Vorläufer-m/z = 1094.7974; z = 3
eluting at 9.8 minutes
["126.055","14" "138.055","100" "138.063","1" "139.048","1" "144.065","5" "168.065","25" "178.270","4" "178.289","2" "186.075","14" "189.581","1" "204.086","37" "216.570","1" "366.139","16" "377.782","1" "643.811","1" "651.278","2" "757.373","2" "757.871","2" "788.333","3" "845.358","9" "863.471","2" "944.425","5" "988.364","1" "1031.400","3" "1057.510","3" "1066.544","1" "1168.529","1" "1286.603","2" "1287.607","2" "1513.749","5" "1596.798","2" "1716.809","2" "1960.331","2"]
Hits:
- NITQIVGHSGC[+57.0215]EAK plus an N-glycan near 1769 Da; its composition is open 90%
Peak annotations: 138.06 [oxonium HexNAc fragment]; 144.07 [oxonium HexNAc fragment]; 168.07 [oxonium HexNAc-2H2O]; 186.08 [oxonium HexNAc-H2O]; 204.09 [oxonium HexNAc]; 366.14 [oxonium HexHexNAc]; 643.81 [y12 2+]; 651.28 [y6]; 757.37 [Y0 2+]; 757.87 [Y0 2+ iso1]; 788.33 [y7]; 845.36 [y8]; 863.47 [b8]; 944.43 [y9]; 1057.51 [y10]; 1168.53 [y11-NH3]; 1286.60 [y12]; 1287.61 [y12 iso1]; 1513.75 [Y0]; 1716.81 [Y1]

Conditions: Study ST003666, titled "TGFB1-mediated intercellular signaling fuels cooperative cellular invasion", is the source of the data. The sample was sourced from Homo sapiens. Sample conditions: material: conditioned medium; strain: leader subpopulation. Protease used: trypsin. Instrument used: Thermo Orbitrap Fusion Lumos Tribrid. Fragmentation used: HCD.